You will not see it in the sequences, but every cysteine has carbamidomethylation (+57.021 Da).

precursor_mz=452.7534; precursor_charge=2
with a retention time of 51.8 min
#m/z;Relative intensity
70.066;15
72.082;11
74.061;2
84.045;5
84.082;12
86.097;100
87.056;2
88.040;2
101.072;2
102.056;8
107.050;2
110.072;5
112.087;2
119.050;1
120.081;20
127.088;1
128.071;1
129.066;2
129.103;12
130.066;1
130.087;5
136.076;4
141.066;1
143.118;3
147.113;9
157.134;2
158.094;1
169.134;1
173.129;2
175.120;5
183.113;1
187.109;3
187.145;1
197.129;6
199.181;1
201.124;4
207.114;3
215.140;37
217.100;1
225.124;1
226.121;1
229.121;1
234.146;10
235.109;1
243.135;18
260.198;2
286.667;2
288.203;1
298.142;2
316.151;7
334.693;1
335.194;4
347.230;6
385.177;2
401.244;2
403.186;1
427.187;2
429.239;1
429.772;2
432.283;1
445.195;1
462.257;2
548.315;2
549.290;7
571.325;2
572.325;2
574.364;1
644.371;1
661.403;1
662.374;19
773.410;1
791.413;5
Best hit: LELSDLSK, probability 99%
Modified residues: none; Calculated mass: 903.4913 Da; Precursor mass error: +1.0 ppm; Matched intensity: 68%; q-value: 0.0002; From protein: PML-RARA-regulated adapter molecule 1 (PRAM1, Q96QH2); Position in protein: 122-129; Taxon: Homo sapiens; Neutral mass: 903.492 Da; Order taken from the database: none
Ions assigned:
| m/z | ion |
|---|---|
| 147.113 | y1+ |
| 234.146 | y2+ |
| 347.230 | y3+ |
| 462.257 | y4+ |
| 549.290 | y5+ |
| 662.374 | y6+ |
| 791.413 | y7+ |
| 243.135 | b2+ |
| 129.103 | y1-H2O+ |
| 130.087 | y1-NH3+ |
| 773.410 | y7-H2O+ |
| 225.124 | b2-H2O+ |
| 215.140 | a2+ |
| 173.129 | internal LS-CO |
| 183.113 | internal LS-H2O |
| 201.124 | internal LS |
| 229.121 | internal DL |
| 298.142 | internal LSD-H2O |
| 316.151 | internal LSD |
| 403.186 | internal SDLS |
| 429.239 | internal LSDL |
| 445.195 | internal ELSD |
| 84.045 | immonium E-H2O |
| 84.082 | immonium K-NH3 |
| 86.097 | immonium L/I |
| 88.040 | immonium D |
| 102.056 | immonium E |

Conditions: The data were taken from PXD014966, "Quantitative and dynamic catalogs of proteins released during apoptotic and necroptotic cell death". The sample was prepared from Homo sapiens. Sample details: time: 7 h; method: label-free. Peptides were generated by digestion with trypsin. Peptides were fragmented with HCD.